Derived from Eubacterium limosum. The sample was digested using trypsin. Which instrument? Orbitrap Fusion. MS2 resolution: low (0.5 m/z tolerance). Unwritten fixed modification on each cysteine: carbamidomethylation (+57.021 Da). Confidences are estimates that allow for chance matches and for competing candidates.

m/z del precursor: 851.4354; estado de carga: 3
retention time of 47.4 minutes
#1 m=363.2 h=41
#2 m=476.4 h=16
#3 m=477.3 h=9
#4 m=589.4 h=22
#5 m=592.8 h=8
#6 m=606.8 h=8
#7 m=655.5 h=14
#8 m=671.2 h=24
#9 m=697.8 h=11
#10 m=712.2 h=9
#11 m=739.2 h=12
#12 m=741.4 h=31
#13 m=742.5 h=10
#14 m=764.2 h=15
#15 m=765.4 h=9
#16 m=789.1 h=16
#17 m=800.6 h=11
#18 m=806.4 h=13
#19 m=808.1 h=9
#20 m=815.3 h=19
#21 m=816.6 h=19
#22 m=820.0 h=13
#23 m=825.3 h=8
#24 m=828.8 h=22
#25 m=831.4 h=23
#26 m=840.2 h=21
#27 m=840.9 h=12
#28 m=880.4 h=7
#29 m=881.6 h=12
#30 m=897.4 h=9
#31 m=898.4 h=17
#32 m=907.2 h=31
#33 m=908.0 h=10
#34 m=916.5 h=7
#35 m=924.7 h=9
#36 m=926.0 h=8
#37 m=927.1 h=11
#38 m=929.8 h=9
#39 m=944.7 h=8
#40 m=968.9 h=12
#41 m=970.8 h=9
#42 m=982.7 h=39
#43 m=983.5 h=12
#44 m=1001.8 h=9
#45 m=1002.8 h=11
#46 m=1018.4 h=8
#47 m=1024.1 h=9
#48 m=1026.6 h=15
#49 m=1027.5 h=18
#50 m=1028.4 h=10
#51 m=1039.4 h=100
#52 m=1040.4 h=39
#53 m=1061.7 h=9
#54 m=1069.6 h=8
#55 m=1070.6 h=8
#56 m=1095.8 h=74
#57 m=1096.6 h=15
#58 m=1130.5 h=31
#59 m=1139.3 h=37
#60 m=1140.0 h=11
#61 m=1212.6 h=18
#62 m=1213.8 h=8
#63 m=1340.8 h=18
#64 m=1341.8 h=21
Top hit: WNDPDIGVEWPIEGLELLLSEK
ID confidence: 99%
Monoisotopic mass: 2551.2846 Da
Precursor mass error: -0.1 ppm
Intensity explained: 54%
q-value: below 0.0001
Source protein: dTDP-4-dehydrorhamnose 3,5-epimerase (B2M23_07225, A0AAC9QTB6)
Position in protein: 149-170
Precursor neutral mass: 2551.284 Da
Residues whose order the peaks leave open: W1-I6, G7-V8, E13-G14, E21-K22
Fragment ions: y3 = 363.2; y4 = 476.4; y5 = 589.4; b10²⁺ = 606.8; b11²⁺ = 655.5; y12²⁺ = 671.2; b12²⁺ = 712.2; b6 = 741.4; b6 iso1 = 742.5; y13²⁺ = 764.2; y14²⁺ = 828.8; y7 = 831.4; b8-NH3 = 880.4; b8 = 897.4; b16²⁺ = 926.0; y8 = 944.7; b17²⁺ = 982.7; b9 = 1026.6; b18²⁺ = 1039.4; b19²⁺ = 1095.8; y10 = 1130.5; b20²⁺ = 1139.3; b10 = 1212.6; b10 iso1 = 1213.8; y12 = 1340.8